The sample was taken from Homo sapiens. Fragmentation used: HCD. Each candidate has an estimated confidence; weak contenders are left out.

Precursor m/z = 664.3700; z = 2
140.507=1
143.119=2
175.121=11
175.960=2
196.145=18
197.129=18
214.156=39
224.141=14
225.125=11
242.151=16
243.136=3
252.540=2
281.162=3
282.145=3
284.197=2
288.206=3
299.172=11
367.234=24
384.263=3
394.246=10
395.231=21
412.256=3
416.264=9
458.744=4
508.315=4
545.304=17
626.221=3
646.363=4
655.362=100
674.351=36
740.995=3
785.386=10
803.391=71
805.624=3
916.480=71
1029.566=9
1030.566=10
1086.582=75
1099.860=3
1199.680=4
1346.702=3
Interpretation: QLGLLEEEQLR, 99%
Modifications: none
Molecular formula: C57H98N16O20
Precursor mass error: +8.4 ppm
Intensity explained: 87%
Cleavages seen: 10 of 10
Source protein: CD209 antigen (CD209, Q9NNX6)
Position in protein: 11-21
Organism: Homo sapiens
Neutral mass: 1326.725 Da
Order taken from the database: none
Fragment ions: 175.121 -> y1; 288.206 -> y2; 416.264 -> y3; 545.304 -> y4; 674.351 -> y5; 803.391 -> y6; 916.480 -> y7; 458.744 -> y7^2; 1029.566 -> y8; 1086.582 -> y9; 1199.680 -> y10; 242.151 -> b2; 299.172 -> b3; 412.256 -> b4; 785.386 -> y6-H2O; 224.141 -> b2-H2O; 225.125 -> b2-NH3; 281.162 -> b3-H2O; 282.145 -> b3-NH3; 394.246 -> b4-H2O; 395.231 -> b4-NH3; 508.315 -> b5-NH3; 214.156 -> a2; 384.263 -> a4; 655.362 -> parent-H2O^2; 243.136 -> internal LE; 284.197 -> internal LGL; 1030.566 -> y8 iso1